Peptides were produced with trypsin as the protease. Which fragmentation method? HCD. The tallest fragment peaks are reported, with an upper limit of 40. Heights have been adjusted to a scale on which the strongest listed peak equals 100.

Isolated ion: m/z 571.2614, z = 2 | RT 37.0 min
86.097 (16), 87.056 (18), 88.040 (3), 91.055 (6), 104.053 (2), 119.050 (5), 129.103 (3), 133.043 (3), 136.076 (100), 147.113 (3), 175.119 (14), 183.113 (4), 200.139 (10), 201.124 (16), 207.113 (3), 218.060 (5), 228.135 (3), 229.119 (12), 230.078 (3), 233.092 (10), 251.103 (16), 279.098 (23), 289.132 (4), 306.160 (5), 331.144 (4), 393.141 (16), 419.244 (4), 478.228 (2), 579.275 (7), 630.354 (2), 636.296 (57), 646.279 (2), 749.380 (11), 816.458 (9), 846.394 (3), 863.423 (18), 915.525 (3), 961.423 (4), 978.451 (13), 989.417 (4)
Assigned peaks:
175.119: y1
306.160: y2
419.244: y3
579.275: y4
636.296: y5
749.380: y6
863.423: y7
978.451: y8
279.098: b2
393.141: b3
289.132: y2-NH3
846.394: y7-NH3
961.423: y8-NH3
251.103: a2
200.139: internal NI-CO
218.060: internal GC(cam)
228.135: internal NI
230.078: internal DN
331.144: internal IGC(cam)
86.097: imm(L/I)
87.056: imm(N)
88.040: imm(D)
104.053: imm(M)
133.043: imm(C(cam))
136.076: imm(Y)
Best hit: YDNIGC(cam)IMR
Confidence: 99%
Modified residues: carbamidomethylation on C6
Molecular formula: C47H76N14O15S2
Monoisotopic mass: 1140.5056 Da
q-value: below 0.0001
Precursor neutral mass: 1140.508 Da